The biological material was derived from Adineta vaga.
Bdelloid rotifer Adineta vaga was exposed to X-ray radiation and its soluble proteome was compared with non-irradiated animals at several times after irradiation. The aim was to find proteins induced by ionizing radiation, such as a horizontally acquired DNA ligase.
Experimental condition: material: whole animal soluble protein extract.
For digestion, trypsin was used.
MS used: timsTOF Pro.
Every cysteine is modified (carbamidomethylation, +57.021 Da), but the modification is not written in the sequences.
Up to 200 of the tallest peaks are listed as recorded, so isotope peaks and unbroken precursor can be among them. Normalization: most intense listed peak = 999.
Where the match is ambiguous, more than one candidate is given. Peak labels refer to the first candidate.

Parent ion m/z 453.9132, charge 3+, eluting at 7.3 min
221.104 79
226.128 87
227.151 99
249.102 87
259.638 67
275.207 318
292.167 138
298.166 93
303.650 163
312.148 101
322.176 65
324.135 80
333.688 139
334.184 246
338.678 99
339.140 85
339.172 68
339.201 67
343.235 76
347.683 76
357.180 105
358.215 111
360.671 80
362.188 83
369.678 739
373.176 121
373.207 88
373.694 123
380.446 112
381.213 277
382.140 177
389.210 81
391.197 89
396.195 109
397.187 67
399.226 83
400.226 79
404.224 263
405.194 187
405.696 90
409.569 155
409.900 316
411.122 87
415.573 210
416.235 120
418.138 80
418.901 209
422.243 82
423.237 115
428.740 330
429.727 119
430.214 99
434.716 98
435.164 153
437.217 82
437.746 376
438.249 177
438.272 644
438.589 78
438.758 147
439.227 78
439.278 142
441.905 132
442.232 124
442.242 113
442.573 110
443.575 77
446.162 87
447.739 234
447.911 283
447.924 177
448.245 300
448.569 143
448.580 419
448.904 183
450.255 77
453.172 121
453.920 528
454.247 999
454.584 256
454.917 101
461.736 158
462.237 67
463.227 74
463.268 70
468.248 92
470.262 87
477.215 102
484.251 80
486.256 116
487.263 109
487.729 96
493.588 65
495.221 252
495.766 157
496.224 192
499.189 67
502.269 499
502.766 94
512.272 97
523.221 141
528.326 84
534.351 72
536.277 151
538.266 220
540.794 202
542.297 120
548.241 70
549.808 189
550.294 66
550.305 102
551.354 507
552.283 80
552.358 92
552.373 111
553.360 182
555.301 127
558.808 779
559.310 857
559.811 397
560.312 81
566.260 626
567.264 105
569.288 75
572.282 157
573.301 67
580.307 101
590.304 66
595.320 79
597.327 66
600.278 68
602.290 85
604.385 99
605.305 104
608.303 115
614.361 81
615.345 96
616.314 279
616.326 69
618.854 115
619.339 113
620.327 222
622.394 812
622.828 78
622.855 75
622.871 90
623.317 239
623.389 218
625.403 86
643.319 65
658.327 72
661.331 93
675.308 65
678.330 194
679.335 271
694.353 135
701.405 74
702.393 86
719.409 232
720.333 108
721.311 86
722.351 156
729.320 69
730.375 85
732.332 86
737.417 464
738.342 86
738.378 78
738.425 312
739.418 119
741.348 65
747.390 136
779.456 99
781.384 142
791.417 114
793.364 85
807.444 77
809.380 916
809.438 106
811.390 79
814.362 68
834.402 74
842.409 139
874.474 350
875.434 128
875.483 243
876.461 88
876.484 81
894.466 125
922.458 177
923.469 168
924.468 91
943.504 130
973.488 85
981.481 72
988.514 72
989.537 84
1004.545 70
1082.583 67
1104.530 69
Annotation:
| m/z | ion |
|---|---|
| 275.207 | y2 |
| 292.167 | internal-YK |
| 303.650 | b5-NH3 2+ |
| 339.201 | b3-H2O |
| 360.671 | b6-H2O 2+ |
| 369.678 | b6 2+ |
| 396.195 | b7-H2O 2+ |
| 405.194 | b7 2+ |
| 405.696 | b7 2+ 13C |
| 415.573 | y10 3+ |
| 428.740 | y7-H2O 2+ |
| 437.217 | internal-HDAI |
| 437.746 | y7 2+ |
| 438.249 | y7 2+ 13C |
| 438.272 | y3 |
| 447.911 | p-H2O 3+ |
| 448.245 | p-NH3 3+ |
| 448.580 | p-NH3 3+ 13C |
| 453.172 | internal-EHDA |
| 461.736 | b8 2+ |
| 462.237 | b8 2+ 13C |
| 468.248 | b4-H2O |
| 486.256 | b4 |
| 495.221 | internal-LEHD |
| 502.269 | y8 2+ |
| 549.808 | y9-H2O 2+ |
| 550.294 | y9-NH3 2+ |
| 550.305 | y9-H2O 2+ 13C |
| 551.354 | y4 |
| 552.358 | y4 13C |
| 558.808 | y9 2+ |
| 559.310 | y9 2+ 13C |
| 559.811 | y9 2+ 13C2 |
| 560.312 | y9 2+ 13C3 |
| 595.320 | a5 |
| 605.305 | b5-H2O |
| 622.394 | y5 |
| 622.855 | y10 2+ |
| 623.317 | b5 |
| 719.409 | y6-H2O |
| 720.333 | b6-H2O |
| 721.311 | b6-NH3 |
| 737.417 | y6 |
| 738.342 | b6 |
| 738.425 | y6 13C |
| 781.384 | a7 |
| 809.380 | b7 |
| 874.474 | y7 |
| 875.483 | y7 13C |
| 876.484 | y7 13C2 |
| 894.466 | a8 |
| 922.458 | b8 |
| 923.469 | b8 13C |
| 924.468 | b8 13C2 |
Hits: {"DKLEHDAIYKK": "99%"}
Formula: C61H98N16O19; Calculated monoisotopic mass: 1358.7194 Da; Bond coverage: 9 of 10; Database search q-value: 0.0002; Measured neutral mass: 1358.718 Da; Order taken from the database: none